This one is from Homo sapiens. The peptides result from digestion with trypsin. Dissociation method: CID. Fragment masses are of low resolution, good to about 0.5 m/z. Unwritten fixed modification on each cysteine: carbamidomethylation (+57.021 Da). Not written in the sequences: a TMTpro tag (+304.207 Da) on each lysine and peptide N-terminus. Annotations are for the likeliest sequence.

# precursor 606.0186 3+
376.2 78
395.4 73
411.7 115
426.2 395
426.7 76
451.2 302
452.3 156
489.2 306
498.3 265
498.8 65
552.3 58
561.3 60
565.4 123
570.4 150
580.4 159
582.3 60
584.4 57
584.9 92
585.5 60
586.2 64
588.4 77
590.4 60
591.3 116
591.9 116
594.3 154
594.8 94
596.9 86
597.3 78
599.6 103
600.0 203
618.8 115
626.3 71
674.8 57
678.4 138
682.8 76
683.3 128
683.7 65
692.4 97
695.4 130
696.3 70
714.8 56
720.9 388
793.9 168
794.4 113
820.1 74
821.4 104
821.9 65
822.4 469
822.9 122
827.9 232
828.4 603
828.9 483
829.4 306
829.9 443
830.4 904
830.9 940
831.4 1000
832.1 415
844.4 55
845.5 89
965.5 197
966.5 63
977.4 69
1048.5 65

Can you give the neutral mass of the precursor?
(m/z − 1.00728) × 3 = 1815.034 Da.

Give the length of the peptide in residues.
10 residues long.

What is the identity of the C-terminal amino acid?
K = lysine.

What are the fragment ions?
426.2 [b5++ or y4++] | 451.2 [y1] | 552.3 [b7-H2O++] | 565.4 [b2] | 580.4 [y2] | 600.0 [precursor-H2O+++] | 618.8 [b8++] | 626.3 [y8++] | 678.4 [b3] | 682.8 [y9++] | 695.4 [y3] | 696.3 [y3 M+1] | 965.5 [b6]

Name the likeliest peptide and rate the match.
1. FILTADRDEK (prob. 0.99)

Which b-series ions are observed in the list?
b2, b3, b6 and b8.

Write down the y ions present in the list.
y1, y2, y3, y8 and y9.

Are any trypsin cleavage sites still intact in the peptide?
Missed after R7; count 1.

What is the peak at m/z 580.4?
Assignment for m/z 580.4: y2, i.e. the last 2 residues (EK), charge 1+.